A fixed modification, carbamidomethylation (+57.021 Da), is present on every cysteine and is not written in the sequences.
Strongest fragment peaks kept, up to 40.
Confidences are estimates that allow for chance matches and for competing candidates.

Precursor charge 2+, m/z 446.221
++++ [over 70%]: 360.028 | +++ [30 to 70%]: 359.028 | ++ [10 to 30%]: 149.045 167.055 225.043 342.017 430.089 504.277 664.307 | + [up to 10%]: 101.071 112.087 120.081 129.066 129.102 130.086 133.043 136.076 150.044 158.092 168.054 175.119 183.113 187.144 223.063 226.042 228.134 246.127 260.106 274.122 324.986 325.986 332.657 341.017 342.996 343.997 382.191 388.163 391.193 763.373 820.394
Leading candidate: AGVCLTDR
Confidence in the match: high, 99%
Also possible: -
Molecular formula: C35H62N12O13S
Calculated monoisotopic mass: 890.4280 Da
Protein match: Bm7560 (Bm7560, A0A0K0JSW5)
Protein positions: 44-51
Taxon: Brugia malayi
Measured neutral mass: 890.427 Da
Specificity: one end was not made by the enzyme
Assignments: a(2) (101.071), immonium R-NH3 (112.087), b(2) (129.066), immonium C(cam) (133.043), y(1)-NH3 (158.092), y(1) (175.119), b(3) (228.134), y(5)^2 (332.657), y(6)^2 (382.191), b(4) (388.163), y(3) (391.193), y(4) (504.277), y(5) (664.307), y(6) (763.373), y(7) (820.394)

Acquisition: Source species: Brugia malayi. Sample conditions: material: whole worms; time: adult male; treatment: PNGase F deglycosylation in 18O water; extract: total tryptic peptides (no enrichment). Proteins were proteolysed with trypsin. Which instrument? Q Exactive.